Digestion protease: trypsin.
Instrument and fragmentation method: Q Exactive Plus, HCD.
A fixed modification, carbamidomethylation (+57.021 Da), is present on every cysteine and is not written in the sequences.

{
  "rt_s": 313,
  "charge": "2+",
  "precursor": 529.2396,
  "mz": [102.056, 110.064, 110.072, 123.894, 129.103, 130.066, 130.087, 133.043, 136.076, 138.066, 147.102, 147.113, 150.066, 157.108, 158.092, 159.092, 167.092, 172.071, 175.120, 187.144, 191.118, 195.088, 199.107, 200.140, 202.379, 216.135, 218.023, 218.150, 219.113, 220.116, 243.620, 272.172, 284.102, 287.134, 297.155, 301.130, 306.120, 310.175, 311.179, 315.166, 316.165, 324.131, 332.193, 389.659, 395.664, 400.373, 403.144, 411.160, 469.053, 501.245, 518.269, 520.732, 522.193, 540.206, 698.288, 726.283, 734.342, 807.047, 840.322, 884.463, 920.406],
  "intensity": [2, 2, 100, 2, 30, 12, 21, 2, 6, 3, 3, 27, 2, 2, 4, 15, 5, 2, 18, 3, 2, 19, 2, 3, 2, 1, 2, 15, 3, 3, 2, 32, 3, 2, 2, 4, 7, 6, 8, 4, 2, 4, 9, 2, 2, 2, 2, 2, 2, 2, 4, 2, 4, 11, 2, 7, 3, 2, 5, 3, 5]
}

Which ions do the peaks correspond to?
m/z 218.150: y(2) +KA
m/z 332.193: y(3) +N
m/z 518.269: y(4) +W
m/z 734.342: y(6) +SE
m/z 920.406: y(8) +GE
m/z 195.088: b(2) +HG
m/z 324.131: b(3) +E
m/z 411.160: b(4) +S
m/z 540.206: b(5) +E
m/z 726.283: b(6) +W
m/z 840.322: b(7) +N
m/z 200.140: y(2)-H2O
m/z 315.166: y(3)-NH3
m/z 501.245: y(4)-NH3
m/z 306.120: b(3)-H2O
m/z 522.193: b(5)-H2O
m/z 167.092: a(2)
m/z 698.288: a(6)
m/z 520.732: precursor-NH3^2+
m/z 301.130: int WN
m/z 403.144: int GESE
m/z 102.056: immonium E
m/z 110.072: immonium H
m/z 159.092: immonium W
m/z 316.165: y(3)-NH3 13C

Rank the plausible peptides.
HGESEWNKA
Reliability: confident